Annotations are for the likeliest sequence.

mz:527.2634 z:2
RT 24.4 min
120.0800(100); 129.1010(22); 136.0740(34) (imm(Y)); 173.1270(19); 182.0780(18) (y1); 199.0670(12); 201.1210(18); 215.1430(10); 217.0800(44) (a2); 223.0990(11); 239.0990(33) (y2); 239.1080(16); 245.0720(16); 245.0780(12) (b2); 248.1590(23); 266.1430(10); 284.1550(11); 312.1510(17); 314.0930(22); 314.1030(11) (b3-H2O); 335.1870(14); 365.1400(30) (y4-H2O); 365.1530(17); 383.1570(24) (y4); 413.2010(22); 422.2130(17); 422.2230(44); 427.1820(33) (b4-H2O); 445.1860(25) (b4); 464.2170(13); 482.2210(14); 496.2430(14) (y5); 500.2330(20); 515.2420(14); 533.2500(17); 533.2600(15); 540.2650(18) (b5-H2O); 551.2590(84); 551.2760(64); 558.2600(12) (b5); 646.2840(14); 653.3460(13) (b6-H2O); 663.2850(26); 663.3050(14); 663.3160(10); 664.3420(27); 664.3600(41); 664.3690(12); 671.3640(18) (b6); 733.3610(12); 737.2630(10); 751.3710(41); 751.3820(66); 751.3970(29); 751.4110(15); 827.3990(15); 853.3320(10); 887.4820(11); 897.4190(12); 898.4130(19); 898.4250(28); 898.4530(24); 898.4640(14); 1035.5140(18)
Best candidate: DESILIGSGY
Certainty: 99%
Modifications: none; Formula: C46H72N10O18; Calculated monoisotopic mass: 1052.5026 Da; Error: +9.1 ppm; Explained intensity: 23%; Backbone bonds with an ion: 6 of 9; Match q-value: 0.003; Species: Homo sapiens; Stretches of unproven order: D1-E2, S3-I4, G7-S8

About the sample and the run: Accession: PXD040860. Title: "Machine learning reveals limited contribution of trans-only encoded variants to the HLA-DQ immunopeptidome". The sample was taken from Homo sapiens. Recorded for this sample: run type: fraction series; strain: IHW09061; material: HLA-homozygous B lymphoblastoid cells; medium: RPMI with 15% fetal bovine serum and sodium pyruvate; extract: HLA-DQ-bound peptides (SPVL3 antibody affinity eluate); fraction: RP-HPLC fraction 22. Sample preparation did not include digestion with a protease. Which instrument? TripleTOF 5600.